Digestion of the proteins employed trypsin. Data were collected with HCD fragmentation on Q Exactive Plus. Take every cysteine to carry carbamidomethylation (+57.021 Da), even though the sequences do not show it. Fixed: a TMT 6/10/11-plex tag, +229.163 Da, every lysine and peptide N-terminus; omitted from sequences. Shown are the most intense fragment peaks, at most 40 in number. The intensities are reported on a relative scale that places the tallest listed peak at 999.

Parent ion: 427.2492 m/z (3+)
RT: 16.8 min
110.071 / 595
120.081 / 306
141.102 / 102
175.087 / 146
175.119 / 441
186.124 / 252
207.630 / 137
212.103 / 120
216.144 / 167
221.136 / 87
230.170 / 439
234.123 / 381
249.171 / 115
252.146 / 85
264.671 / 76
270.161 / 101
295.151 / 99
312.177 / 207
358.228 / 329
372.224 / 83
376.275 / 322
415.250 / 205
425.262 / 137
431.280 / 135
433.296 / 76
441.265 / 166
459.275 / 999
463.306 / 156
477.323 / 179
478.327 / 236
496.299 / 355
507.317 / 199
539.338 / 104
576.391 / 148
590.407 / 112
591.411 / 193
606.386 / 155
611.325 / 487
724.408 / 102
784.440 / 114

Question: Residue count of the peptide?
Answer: Length: 9 residues.

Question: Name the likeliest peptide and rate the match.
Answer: QTPLDALHR (near certain, 99%)

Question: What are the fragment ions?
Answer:
| m/z | ion |
|---|---|
| 110.071 | immonium H |
| 175.119 | y1 |
| 230.170 | cleaved tag |
| 295.151 | y2-NH3 |
| 312.177 | y2 |
| 358.228 | b1 |
| 425.262 | y3 |
| 431.280 | a2 |
| 441.265 | b2-H2O |
| 459.275 | b2 |
| 496.299 | y4 |
| 611.325 | y5 |
| 724.408 | y6 |
| 784.440 | b5 |

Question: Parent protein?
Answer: Aminomethyltransferase, mitochondrial (AMT, P28337), residues 24 to 32.

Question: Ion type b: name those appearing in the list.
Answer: b1, b2 and b5.